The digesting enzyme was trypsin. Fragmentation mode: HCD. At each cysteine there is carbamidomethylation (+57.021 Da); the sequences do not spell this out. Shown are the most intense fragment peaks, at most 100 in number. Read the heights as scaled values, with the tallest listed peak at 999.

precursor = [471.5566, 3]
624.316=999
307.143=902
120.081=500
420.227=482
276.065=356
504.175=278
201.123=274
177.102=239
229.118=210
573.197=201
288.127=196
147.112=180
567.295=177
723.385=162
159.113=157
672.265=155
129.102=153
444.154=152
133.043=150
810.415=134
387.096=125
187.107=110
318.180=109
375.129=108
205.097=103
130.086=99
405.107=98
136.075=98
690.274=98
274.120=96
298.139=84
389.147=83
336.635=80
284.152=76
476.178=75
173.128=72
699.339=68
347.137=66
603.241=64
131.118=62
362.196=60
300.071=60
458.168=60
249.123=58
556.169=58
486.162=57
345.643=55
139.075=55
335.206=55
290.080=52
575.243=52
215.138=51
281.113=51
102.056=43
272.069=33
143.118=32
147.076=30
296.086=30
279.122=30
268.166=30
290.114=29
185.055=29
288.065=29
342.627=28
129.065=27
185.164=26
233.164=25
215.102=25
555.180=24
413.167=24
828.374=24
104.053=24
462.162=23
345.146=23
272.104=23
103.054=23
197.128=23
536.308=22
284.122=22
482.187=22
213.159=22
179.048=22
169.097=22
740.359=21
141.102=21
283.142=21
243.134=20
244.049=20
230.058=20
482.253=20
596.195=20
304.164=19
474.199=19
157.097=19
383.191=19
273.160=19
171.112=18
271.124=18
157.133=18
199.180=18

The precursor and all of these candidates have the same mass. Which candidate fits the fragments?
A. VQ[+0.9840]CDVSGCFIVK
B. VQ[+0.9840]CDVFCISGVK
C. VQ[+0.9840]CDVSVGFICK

VQ[+0.9840]CDVSVGFICK, option C. The matched b and y ions number 9 for A, 6 for B and 14 for C.

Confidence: confident
Fragment assignments: 120.081 immonium F, 129.102 y1-H2O, 130.086 y1-NH3, 133.043 immonium C(cam), 147.112 y1, 157.097 internal-VG, 159.113 internal-VS-CO, 169.097 internal-VS-H2O, 177.102 internal-GF-CO, 187.107 internal-VS, 201.123 a2, 205.097 internal-GF, 215.102 internal-DV, 229.118 b2, 274.120 internal-IC, 276.065 internal-CD, 284.152 y4 2+, 290.080 internal-Q[+0.9840]C, 290.114 y2-NH3, 304.164 internal-VGF, 307.143 y2, 318.180 internal-GFI, 362.196 y6 2+, 375.129 internal-CDV, 389.147 b3, 405.107 internal-Q[+0.9840]CD, 420.227 y3, 462.162 internal-CDVS, 476.178 a4, 486.162 b4-H2O, 504.175 b4, 567.295 y4, 603.241 b5, 624.316 y5, 672.265 b6-H2O, 690.274 b6, 723.385 y6, 810.415 y7